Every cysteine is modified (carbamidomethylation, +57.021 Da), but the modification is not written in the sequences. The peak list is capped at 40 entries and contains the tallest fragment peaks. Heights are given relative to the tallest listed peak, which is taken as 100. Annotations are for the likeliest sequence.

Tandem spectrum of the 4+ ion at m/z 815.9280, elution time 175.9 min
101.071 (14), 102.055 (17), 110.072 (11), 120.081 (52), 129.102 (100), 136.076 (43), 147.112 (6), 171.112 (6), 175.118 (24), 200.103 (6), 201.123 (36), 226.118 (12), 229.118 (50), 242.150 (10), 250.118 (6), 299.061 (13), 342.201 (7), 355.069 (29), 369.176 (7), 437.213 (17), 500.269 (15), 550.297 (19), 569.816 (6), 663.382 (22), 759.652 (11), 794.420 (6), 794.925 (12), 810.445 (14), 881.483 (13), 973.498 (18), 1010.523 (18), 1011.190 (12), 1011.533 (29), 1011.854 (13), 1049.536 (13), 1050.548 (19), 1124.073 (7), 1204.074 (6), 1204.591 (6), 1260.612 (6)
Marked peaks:
175.118 → y1 +R
437.213 → y3 +FD
550.297 → y4 +L
663.382 → y5 +L
810.445 → y6 +F
881.483 → y7 +A
1010.523 → y8 +E
569.816 → y9++ +K
973.498 → y24+++
1011.190 → y25+++ +L
1049.536 → y26+++ +D
229.118 → b2 +ID
342.201 → b3 +L
500.269 → b5 +SA
201.123 → a2
101.071 → immonium Q
102.055 → immonium E
120.081 → immonium F
1011.533 → y25+++ M+1
Likeliest peptide: IDLSAIKIEFSKEQQDEFKEAFLLFDR with an M+1 precursor (prob. 75%) or IDLSAIKIEFSKEQ[Deamidated]QDEFKEAFLLFDR (prob. 5%) or IDLSAIKIEFSKEQQ[Deamidated]DEFKEAFLLFDR (prob. 5%)
Protein: Myosin light chain 1/3, skeletal muscle isoform (MYL1, P05976); Location: 38-64; Organism: Homo sapiens; Observed mass: 3259.683 Da (M+1 peak)

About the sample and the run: The sample was sourced from Homo sapiens. Sample conditions: method: strong cation exchange fractionation; extract: strong cation exchange peptide fraction; fraction: SCX fraction 2. The proteins were cleaved with trypsin. Fragmentation method: HCD.